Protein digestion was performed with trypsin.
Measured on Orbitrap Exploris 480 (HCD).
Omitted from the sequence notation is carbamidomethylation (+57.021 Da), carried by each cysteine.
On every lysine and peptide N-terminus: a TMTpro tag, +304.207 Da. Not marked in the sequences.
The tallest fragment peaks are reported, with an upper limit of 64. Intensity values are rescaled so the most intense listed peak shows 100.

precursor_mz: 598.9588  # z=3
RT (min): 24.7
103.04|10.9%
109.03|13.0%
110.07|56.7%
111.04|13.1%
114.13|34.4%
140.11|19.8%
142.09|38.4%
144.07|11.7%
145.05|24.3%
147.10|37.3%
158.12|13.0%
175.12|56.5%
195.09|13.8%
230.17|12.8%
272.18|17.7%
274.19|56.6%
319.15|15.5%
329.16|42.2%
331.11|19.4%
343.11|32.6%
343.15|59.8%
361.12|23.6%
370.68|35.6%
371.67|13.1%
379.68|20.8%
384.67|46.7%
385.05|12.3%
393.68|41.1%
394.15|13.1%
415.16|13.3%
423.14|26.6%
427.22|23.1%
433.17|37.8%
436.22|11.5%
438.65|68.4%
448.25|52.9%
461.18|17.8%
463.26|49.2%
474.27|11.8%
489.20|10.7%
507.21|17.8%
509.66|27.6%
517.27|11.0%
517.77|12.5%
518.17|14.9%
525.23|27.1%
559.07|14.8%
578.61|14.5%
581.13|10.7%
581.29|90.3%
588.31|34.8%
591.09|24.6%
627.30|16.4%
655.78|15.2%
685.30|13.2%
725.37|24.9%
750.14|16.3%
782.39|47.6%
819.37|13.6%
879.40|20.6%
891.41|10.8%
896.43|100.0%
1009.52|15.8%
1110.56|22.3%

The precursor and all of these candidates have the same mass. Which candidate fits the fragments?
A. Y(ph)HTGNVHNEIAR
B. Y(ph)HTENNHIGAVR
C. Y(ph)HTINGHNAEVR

Select C (Y(ph)HTINGHNAEVR). b and y ions matched: 6 for A, 7 for B and 12 for C.

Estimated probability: 98%
Peak identities: 175.12 -> y1, 274.19 -> y2, 474.27 -> y4, 588.31 -> y5, 725.37 -> y6, 782.39 -> y7, 896.43 -> y8, 1009.52 -> y9, 1110.56 -> y10, 685.30 -> b2, 343.15 -> b2++, 393.68 -> b3++, 879.40 -> y8-NH3, 384.67 -> b3-H2O++, 110.07 -> imm(H)